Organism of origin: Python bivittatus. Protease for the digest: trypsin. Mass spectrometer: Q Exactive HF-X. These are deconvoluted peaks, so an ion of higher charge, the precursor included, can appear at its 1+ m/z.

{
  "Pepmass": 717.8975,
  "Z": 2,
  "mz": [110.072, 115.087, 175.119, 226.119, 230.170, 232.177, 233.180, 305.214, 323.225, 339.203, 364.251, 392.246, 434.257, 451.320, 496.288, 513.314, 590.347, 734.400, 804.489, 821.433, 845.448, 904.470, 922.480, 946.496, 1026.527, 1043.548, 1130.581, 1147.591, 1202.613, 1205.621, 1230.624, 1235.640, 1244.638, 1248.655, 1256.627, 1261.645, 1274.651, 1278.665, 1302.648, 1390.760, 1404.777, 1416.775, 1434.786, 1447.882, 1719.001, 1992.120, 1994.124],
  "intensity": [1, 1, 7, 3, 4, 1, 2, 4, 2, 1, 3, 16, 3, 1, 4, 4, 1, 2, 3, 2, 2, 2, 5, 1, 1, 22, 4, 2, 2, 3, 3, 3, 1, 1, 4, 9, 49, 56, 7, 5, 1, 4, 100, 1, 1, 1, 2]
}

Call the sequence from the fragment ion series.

At charge 2+, a precursor m/z of 717.8975 gives a neutral mass of 1433.780 Da.

We read the y series from the C-terminus, starting from water plus a proton (19.018):
y1 175.119: +156.101 = R
y ion 513.314: +338.195 = a gap (residues unknown)
y ion 845.448: +332.134 = a gap (residues unknown)
y ion 946.496: +101.048 = T
y ion 1043.548: +97.052 = P
The gap from the last y ion to the whole peptide (MH+) is 391.24, which corresponds to S with the terminal +304.21

b series, N-terminal end first, starting from the mass of a proton (1.007):
b1 392.246: +391.239 = S with the terminal +304.21
b3 590.347: +198.101 = a gap (could be P + T, in either order)
b5 734.400: +144.053 = a gap (could be G + S, in either order)
b6 821.433: +87.033 = S
b7 922.480: +101.047 = T
b9 1147.591: +225.111 = a gap (could be P + Q, in either order)
Whole peptide (MH+, less water) minus the last b ion: 269.19 = a gap (could be L/I + R, in either order)

Across the two ladders, b 1147.591 to the complement of y 175.119: 113.09 = L/I

From these steps alone: (+304.21)-SPT[144.053]ST[225.111]LR. Mass does not tell L from I, so L stands for either.

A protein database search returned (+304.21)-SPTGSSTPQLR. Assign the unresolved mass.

GS accounts for the 144.053 gap (calc. 144.053).
PQ accounts for the 225.111 gap (calc. 225.111).
Peptide mass: 1433.780 Da (calculated).

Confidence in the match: 0.99
Peak labels: p at 1434.786, y_10 at 1043.548, b_1 at 392.246, y_1 at 175.119, b_7 at 922.480, y_4-NH3 at 496.288, y_4 at 513.314, tag ion at 305.214, a_1 at 364.251, y_8 at 845.448, b_6 at 821.433, b_7-H2O at 904.470, b_9 at 1147.591, b_5 at 734.400, y_10-NH3 at 1026.527, y_9 at 946.496, int PQL at 339.203, b_3 at 590.347